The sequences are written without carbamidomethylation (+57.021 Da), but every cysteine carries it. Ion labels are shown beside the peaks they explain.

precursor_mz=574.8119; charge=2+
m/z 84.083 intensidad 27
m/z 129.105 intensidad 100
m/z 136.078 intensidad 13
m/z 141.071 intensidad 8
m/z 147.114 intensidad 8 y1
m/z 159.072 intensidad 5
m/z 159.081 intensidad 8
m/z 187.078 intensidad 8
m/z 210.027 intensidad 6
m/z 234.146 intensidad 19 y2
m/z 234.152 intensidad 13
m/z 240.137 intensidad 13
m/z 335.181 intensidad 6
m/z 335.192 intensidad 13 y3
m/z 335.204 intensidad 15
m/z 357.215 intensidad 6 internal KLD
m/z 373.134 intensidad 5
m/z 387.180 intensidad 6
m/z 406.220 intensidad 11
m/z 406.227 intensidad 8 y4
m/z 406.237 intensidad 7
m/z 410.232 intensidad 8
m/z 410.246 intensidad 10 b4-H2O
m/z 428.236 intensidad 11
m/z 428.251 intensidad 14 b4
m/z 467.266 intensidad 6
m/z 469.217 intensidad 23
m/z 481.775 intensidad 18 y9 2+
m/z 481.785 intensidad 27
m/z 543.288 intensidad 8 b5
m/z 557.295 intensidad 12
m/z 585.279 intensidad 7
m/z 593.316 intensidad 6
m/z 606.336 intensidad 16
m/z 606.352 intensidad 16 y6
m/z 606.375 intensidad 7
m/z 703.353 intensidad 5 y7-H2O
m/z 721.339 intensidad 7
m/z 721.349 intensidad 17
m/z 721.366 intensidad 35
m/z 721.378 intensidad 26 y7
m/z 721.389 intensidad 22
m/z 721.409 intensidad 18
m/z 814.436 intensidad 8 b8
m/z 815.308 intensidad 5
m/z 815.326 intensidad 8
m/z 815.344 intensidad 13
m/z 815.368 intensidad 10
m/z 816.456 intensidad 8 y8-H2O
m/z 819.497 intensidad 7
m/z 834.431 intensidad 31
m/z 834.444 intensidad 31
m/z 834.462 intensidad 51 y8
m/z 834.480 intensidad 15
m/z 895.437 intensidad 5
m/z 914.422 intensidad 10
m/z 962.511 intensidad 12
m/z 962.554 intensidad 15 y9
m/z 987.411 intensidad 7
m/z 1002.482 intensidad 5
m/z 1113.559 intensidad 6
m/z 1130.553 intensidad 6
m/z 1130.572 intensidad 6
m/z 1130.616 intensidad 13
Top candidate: GEKLDSIATSK
How sure: confident
Modified residues: none | Monoisotopic mass: 1147.6085 Da | Matched intensity: 26% | Backbone bonds with an ion: 8 of 10 | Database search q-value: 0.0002 | Measured neutral mass: 1147.609 Da | Order taken from the database: G1-E2, S6-I7

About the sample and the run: Sample: Streptomyces globisporus. Streptomyces isolates from the rhizosphere of wild medicinal plants are screened for novel bioactive compounds, with shotgun proteomics used to support discovery and characterization. Isolates were grown in ISP-4 broth for three days and their intracellular proteins were profiled. Experimental condition: material: mycelium; setting: rhizosphere isolate of wild medicinal plants; medium: ISP-4 broth; time: 3 days growth; extract: intracellular proteins, tryptic digest. Protease: trypsin. Data were collected on TripleTOF 5600.